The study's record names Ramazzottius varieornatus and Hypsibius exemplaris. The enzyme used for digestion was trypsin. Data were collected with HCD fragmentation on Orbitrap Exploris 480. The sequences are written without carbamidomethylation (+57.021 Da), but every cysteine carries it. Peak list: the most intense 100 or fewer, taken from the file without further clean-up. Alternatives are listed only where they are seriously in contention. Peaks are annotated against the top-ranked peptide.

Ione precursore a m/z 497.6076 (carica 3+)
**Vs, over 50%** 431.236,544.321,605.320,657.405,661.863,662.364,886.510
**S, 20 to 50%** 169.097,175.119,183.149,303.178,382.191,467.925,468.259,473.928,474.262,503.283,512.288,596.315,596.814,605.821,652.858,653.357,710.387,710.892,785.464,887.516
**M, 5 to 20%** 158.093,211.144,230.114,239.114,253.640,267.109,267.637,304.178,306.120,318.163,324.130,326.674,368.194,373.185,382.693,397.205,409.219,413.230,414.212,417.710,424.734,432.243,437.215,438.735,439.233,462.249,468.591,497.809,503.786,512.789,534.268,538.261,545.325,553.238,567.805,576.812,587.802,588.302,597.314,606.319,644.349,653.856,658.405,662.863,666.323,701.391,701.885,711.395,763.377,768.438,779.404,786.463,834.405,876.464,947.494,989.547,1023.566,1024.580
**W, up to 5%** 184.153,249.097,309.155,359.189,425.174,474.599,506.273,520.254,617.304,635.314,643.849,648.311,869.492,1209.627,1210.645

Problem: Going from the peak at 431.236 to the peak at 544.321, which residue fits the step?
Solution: Between the peaks lies a gap of 113.085, matching leucine or isoleucine (L/I), for which the residue mass is 113.084.

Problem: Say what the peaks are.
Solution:
m/z 175.119: y1
m/z 303.178: y3
m/z 431.236: y4
m/z 544.321: y5
m/z 657.405: y6
m/z 785.464: y7
m/z 886.510: y8
m/z 1023.566: y9
m/z 512.288: y9^2
m/z 576.812: y10^2
m/z 1209.627: y11
m/z 605.320: y11^2
m/z 661.863: y12^2
m/z 710.387: y13^2
m/z 473.928: y13^3
m/z 169.097: b2
m/z 834.405: b8
m/z 417.710: b8^2
m/z 947.494: b9
m/z 158.093: y1-NH3
m/z 414.212: y4-NH3
m/z 768.438: y7-NH3
m/z 869.492: y8-NH3
m/z 503.283: y9-H2O^2
m/z 567.805: y10-H2O^2
m/z 596.315: y11-H2O^2
m/z 652.858: y12-H2O^2
m/z 701.391: y13-H2O^2
m/z 183.149: internal PL-CO
m/z 211.144: internal PL
m/z 230.114: internal TQ
m/z 239.114: internal HT
m/z 249.097: internal EH-H2O
m/z 267.109: internal EH
m/z 306.120: internal GEH-H2O
m/z 324.130: internal GEH
m/z 437.215: internal LGEH
m/z 534.268: internal PLGEH
m/z 635.314: internal PLGEHT
m/z 184.153: internal PL-CO 13C
m/z 304.178: y3 13C
m/z 432.243: y4 13C
m/z 474.262: y13^3 13C
m/z 474.599: y13^3 13C2
m/z 503.786: y9-H2O^2 13C
m/z 512.789: y9^2 13C
m/z 545.325: y5 13C
m/z 596.814: y11-H2O^2 13C
m/z 597.314: y11-H2O^2 13C2
m/z 605.821: y11^2 13C
m/z 606.319: y11^2 13C2
m/z 653.357: y12-H2O^2 13C
m/z 653.856: y12-H2O^2 13C2
m/z 658.405: y6 13C
m/z 662.364: y12^2 13C
m/z 662.863: y12^2 13C2
m/z 710.892: y13^2 13C
m/z 711.395: y13^2 13C2
m/z 786.463: y7 13C
m/z 887.516: y8 13C

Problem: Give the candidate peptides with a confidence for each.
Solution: APLGEHTQLLQGAR [99%]